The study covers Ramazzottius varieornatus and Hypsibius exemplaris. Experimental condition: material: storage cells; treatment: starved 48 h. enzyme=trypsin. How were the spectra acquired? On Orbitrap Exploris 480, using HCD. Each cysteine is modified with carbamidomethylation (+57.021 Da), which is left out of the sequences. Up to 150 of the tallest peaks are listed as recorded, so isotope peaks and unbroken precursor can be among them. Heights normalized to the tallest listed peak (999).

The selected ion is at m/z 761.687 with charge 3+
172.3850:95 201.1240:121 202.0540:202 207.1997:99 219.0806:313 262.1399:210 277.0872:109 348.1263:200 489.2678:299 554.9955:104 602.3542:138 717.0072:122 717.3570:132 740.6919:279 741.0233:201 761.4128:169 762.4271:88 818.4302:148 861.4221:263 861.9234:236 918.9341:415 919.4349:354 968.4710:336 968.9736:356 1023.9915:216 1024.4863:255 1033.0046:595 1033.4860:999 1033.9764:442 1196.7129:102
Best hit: AM(ox)EVDERPTEQYTDIGGLDK - good, 90%
Chemical formula: C95H151N25O38S; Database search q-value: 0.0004; Precursor neutral mass: 2282.039 Da
Peak assignments: [(219.08, "b2"), (262.14, "y2"), (277.09, "M(ox)E internal"), (348.13, "b3"), (489.27, "y5"), (602.35, "y6"), (818.43, "y8"), (861.42, "y15++"), (861.92, "y15++ isotope"), (918.93, "y16++"), (919.43, "y16++ isotope"), (968.47, "y17++"), (968.97, "y17++ isotope"), (1023.99, "y18-H2O++"), (1024.49, "y18-H2O++ isotope"), (1033.00, "y18++")]